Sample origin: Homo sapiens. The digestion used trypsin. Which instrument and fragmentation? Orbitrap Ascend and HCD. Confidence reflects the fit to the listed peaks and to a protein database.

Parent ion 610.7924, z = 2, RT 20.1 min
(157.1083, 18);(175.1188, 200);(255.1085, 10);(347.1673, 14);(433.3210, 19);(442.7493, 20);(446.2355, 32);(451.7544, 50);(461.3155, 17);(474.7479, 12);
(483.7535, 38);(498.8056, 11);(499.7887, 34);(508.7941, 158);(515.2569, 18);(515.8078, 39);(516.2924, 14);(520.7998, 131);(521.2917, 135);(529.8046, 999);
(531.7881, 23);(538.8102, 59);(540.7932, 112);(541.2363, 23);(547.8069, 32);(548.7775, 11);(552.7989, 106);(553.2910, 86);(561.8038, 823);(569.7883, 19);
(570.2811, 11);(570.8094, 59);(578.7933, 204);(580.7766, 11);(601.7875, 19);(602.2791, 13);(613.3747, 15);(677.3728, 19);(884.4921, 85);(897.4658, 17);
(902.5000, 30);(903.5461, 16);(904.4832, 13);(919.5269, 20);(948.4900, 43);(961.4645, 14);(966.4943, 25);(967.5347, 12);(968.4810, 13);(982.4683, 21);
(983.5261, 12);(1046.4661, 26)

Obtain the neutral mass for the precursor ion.
Neutral mass = 2 × (m/z − 1.00728) = 1219.570 Da.

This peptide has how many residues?
The peptide is 7 residues long.

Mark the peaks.
mz,ion
175.1188,y(1)+ +R
347.1673,y(3)+ +GD
446.2355,y(4)+ +V
461.3155,b(1)+ +(tmtpro)-R
1046.4661,b(6)+
157.1083,y(1)-H2O+
515.2569,y(5)-H3PO4+
677.3728,b(3)-H3PO4+
948.4900,b(6)-H3PO4+
982.4683,b(6)-CH4SO+
474.7479,b(6)-H3PO4++
433.3210,a(1)+
561.8038,precursor-H3PO4++
578.7933,precursor-CH4SO++
601.7875,precursor-H2O++
602.2791,precursor-NH3++

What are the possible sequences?
(tmtpro)-RM(ox)S(ph)VGDR
Conf.: secure, 99%
Alternatives: none close